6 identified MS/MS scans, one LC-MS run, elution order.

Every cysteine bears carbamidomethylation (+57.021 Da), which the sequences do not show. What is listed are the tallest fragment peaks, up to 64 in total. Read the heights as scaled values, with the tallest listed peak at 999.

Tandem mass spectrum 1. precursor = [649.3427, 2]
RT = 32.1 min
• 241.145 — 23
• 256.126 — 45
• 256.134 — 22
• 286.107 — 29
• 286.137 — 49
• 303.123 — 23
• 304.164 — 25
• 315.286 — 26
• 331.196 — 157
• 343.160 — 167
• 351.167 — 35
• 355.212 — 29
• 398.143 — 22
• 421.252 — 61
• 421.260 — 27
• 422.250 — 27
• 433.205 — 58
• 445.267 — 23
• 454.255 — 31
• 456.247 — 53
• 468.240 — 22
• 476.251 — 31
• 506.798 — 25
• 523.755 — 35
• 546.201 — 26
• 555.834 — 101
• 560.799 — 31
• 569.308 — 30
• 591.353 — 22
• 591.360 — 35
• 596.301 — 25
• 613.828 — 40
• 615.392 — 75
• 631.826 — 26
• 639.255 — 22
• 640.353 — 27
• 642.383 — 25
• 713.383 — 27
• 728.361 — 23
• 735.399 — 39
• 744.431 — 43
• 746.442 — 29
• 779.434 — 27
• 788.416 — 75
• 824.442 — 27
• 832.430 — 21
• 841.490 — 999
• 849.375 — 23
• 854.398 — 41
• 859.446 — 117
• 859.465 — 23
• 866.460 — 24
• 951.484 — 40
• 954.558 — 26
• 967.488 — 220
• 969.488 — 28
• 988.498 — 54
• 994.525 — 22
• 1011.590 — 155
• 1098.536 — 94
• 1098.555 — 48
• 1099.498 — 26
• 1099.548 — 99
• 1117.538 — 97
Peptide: AKFESSGFIPSK (99%)
Labelled peaks:
331.196 y3 +PSK
591.353 y5 +FI
735.399 y7 +SG
951.484 y9 +ES
1098.555 y10 +F
613.828 y11++ +K
476.251 b4
854.398 b8
967.488 b9 +I
Another precursor seems to contribute: DAVGIPEAQLRK [z=2] - b4 343.160, b5 456.247, y5 615.392, y7 841.490, b10 994.525, y9 1011.590

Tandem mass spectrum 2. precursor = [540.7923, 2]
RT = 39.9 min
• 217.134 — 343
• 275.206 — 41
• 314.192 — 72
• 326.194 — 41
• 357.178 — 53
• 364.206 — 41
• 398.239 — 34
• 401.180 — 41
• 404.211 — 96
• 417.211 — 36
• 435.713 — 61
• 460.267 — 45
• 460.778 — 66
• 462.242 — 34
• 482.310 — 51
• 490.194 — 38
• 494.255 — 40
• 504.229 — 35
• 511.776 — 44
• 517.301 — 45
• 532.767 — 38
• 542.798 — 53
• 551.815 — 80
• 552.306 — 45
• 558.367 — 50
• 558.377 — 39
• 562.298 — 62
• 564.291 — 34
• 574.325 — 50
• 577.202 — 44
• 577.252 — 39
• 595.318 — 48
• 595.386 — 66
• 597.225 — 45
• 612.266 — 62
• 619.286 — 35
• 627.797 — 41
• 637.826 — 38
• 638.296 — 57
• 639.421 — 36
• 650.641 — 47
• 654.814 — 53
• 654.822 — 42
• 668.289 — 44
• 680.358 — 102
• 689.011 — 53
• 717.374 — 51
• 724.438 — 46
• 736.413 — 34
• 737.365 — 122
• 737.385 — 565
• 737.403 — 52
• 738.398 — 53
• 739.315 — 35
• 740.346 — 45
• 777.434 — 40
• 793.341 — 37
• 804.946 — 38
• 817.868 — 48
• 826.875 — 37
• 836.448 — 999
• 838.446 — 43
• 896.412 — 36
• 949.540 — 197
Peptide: MLVGYLGAEK (99%)
Labelled peaks:
404.211 y4
517.301 y5 +L
680.358 y6 +Y
737.385 y7 +G
836.448 y8 +V
949.540 y9 +L
564.291 b5
326.194 b3-H2O
217.134 a2

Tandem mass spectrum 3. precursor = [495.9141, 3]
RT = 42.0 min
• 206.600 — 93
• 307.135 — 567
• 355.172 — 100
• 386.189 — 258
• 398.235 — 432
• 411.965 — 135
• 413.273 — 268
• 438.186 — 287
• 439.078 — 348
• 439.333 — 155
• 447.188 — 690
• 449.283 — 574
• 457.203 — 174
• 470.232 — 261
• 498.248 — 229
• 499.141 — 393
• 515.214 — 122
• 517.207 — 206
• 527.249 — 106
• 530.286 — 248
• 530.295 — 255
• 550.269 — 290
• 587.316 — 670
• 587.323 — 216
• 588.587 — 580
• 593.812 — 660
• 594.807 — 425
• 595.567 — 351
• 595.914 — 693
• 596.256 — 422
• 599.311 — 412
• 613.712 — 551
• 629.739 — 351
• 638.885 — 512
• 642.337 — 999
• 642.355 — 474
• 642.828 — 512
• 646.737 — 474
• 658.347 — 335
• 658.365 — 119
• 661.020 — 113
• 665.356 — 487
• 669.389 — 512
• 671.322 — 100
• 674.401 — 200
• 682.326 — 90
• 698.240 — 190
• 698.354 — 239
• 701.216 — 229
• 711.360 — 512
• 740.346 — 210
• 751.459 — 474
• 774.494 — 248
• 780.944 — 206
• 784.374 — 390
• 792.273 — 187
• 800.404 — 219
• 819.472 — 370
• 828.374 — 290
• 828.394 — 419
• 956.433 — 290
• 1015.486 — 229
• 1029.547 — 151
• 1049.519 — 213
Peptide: AMPHLMFAGPAGTGK (90%)
Labelled peaks:
530.295 y6
587.316 y7 +G
658.347 y8 +A
593.812 y12++
642.337 y13++ +P
828.394 b7
956.433 b9 +AG
527.249 b10++ +P

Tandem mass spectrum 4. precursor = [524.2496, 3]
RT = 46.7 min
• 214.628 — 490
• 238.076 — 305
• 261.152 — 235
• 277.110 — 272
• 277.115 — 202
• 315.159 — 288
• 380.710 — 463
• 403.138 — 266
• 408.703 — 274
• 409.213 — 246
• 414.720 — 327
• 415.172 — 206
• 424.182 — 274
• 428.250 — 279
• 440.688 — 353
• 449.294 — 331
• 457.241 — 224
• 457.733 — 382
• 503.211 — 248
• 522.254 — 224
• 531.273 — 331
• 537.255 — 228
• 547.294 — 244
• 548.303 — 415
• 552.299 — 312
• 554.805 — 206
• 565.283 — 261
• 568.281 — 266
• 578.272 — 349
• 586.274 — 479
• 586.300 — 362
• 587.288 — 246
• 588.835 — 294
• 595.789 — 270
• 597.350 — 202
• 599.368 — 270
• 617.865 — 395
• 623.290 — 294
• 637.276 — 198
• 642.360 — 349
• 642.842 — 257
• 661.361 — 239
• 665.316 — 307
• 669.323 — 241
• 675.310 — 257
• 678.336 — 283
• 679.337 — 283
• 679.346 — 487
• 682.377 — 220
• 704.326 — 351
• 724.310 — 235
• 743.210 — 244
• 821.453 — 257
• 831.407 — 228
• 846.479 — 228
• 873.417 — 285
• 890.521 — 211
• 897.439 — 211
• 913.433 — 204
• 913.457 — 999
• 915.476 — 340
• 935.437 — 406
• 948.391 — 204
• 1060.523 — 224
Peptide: YAFEFPHMSSINK (99%)
Labelled peaks:
261.152 y2 +NK
548.303 y5 +SSI
679.346 y6 +M
408.703 y7++ +H
913.457 y8 +P
457.241 y8++
1060.523 y9 +F
704.326 y12++ +AFE
531.273 y5-NH3
522.254 y9-NH3++
586.274 y10-H2O++
503.211 b8-H2O++

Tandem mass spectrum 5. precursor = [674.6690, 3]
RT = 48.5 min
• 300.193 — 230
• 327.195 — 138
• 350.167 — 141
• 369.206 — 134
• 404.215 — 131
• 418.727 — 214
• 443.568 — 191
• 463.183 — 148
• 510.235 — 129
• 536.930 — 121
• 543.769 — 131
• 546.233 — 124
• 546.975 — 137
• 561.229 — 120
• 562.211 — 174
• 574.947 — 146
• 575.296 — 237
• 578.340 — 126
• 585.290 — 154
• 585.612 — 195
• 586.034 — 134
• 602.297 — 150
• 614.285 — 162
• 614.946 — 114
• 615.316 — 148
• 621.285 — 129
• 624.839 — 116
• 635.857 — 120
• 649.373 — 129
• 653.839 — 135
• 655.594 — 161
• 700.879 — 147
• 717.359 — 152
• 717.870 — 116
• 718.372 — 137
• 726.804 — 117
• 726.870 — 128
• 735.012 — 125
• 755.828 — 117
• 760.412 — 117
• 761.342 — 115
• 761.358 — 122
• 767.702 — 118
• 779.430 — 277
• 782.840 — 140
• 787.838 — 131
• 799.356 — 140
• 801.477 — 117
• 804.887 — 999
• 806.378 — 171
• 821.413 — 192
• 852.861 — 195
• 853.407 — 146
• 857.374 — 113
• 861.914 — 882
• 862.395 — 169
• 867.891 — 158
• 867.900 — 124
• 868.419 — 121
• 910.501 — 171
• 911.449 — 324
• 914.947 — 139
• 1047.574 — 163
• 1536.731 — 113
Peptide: SLVNPDDYAHVYALGYPK (90%)
Labelled peaks:
910.501 y8
1047.574 y9 +H
804.887 y14++
861.914 y15++ +N
574.947 y15+++
911.449 y16++ +V
300.193 b3 +SLV
853.407 y15-NH3++

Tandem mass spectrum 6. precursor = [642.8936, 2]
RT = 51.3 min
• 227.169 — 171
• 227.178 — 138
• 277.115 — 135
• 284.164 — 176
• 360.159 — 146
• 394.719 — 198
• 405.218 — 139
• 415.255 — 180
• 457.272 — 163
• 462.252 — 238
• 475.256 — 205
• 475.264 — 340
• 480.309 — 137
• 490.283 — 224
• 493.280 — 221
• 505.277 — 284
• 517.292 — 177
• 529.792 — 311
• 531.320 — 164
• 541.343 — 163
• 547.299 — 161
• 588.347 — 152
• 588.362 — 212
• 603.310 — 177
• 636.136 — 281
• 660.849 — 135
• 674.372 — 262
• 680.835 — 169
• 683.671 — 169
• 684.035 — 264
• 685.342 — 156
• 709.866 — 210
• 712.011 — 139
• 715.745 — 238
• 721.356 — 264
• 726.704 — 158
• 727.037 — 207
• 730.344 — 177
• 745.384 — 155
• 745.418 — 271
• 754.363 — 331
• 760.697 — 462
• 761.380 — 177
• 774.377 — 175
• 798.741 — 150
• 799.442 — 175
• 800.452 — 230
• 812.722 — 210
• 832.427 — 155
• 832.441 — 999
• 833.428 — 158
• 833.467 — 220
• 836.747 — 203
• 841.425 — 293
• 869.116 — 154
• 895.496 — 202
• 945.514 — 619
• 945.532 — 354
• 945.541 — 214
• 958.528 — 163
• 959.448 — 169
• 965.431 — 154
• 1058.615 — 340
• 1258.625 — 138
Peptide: ILLISAAVEVEK (90%)
Labelled peaks:
674.372 y6
745.418 y7 +A
832.441 y8 +S
945.532 y9 +I
1058.615 y10 +L
227.178 b2 +IL

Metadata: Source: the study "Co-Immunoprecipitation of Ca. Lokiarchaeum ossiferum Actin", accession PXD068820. Species of origin: Candidatus Lokiarchaeum ossiferum. Mild formaldehyde crosslinking, detergent lysis, anti-Lokiactin or IgG magnetic-bead IP; on-bead LysC/trypsin digestion, C18 StageTips; nanoLC (Aurora C18, 60 min gradient) on timsTOF HT in DDA-PASEF mode; FragPipe label-free quantification. Protease used: trypsin. Acquisition was done on timsTOF HT.